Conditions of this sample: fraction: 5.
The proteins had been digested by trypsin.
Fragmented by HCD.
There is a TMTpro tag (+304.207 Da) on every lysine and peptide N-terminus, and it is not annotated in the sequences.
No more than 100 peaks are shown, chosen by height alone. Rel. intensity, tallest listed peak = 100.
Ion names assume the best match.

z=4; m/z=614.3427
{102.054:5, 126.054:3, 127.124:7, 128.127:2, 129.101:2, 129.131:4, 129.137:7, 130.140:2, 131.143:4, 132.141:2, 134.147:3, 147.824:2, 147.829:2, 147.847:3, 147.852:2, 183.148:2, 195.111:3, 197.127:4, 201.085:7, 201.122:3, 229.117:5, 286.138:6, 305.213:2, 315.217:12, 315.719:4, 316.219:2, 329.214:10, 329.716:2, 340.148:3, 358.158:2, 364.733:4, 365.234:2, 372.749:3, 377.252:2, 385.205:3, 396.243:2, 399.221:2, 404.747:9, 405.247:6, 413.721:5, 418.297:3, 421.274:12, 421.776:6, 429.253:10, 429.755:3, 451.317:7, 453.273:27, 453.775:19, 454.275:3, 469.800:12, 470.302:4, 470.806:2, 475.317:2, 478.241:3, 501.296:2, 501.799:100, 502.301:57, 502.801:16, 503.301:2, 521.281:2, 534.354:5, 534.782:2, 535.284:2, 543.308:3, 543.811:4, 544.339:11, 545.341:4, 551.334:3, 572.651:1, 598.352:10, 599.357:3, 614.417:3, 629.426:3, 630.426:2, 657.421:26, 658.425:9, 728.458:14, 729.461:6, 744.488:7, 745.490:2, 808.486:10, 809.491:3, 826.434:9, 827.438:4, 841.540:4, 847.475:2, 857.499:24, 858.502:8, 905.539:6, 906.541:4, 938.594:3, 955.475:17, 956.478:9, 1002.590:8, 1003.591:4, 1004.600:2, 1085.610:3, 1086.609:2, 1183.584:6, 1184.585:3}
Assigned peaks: 501.799 -> y6^2 | 502.301 -> y6^2 13C | 453.273 -> y5^2 | 657.421 -> b4-98 | 857.499 -> b6-98 | 453.775 -> y5^2 13C | 955.475 -> b6 | 502.801 -> y6^2 13C2 | 728.458 -> b5-98 | 421.274 -> y5-64^2 | 469.800 -> y6-64^2 | 544.339 -> b3-98 | 598.352 -> y2 | 808.486 -> y4 | 956.478 -> b6 13C | 658.425 -> b4-98 13C | 404.747 -> y4^2 | 826.434 -> b5 | 858.502 -> b6-98 13C | 1002.590 -> y6 | 201.085 -> int AE | 129.137 -> tag reporter | 744.488 -> y4-64 | 451.317 -> y1 | 127.124 -> tag reporter | 729.461 -> b5-98 13C | 1183.584 -> b8 | 905.539 -> y5 | 405.247 -> int PPPI | 286.138 -> int DLG | 421.776 -> y5-64^2 13C | 229.117 -> int ID | 102.054 -> imm(E) | 534.354 -> y2-64 | 131.143 -> tag reporter | 545.341 -> b3-98 13C | 841.540 -> y5-64 | 470.302 -> y6-64^2 13C | 827.438 -> b5 13C | 1003.591 -> y6 13C | 197.127 -> int VP | 906.541 -> y5 13C | 129.131 -> tag reporter | 340.148 -> int EID-18 | 201.122 -> int ID-28 | 551.334 -> y7^2 | 418.297 -> b1 | 195.111 -> int PP | 372.749 -> y4-64^2 | 938.594 -> y6-64 | 454.275 -> y5^2 13C2 | 809.491 -> y4 13C | 385.205 -> int DLGV | 1184.585 -> b8 13C | 1085.610 -> b8-98 | 599.357 -> y2 13C | 134.147 -> tag reporter | 358.158 -> int EID | 305.213 -> cleaved tag | 475.317 -> b2 | 1086.609 -> b8-98 13C | 745.490 -> y4-64 13C | 399.221 -> int IDLG | 130.140 -> tag reporter | 503.301 -> y6^2 13C3 | 470.806 -> y6-64^2 13C2 | 132.141 -> tag reporter | 128.127 -> tag reporter | 1004.600 -> y6 13C2
Shortlist:
* LGS[Phospho]IAEIDLGVPPPIM[Oxidation]K [very high]
Elemental formula: C96[13C]14H187N20[15N]4O33PS; Calculated mass: 2453.3502 Da; Error: -3.5 ppm; Explained intensity: 85%; Cleavages seen: 11 of 16; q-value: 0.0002; Residues whose order the peaks leave open: S3-A5, I7-D8, L9-G10, P14-I15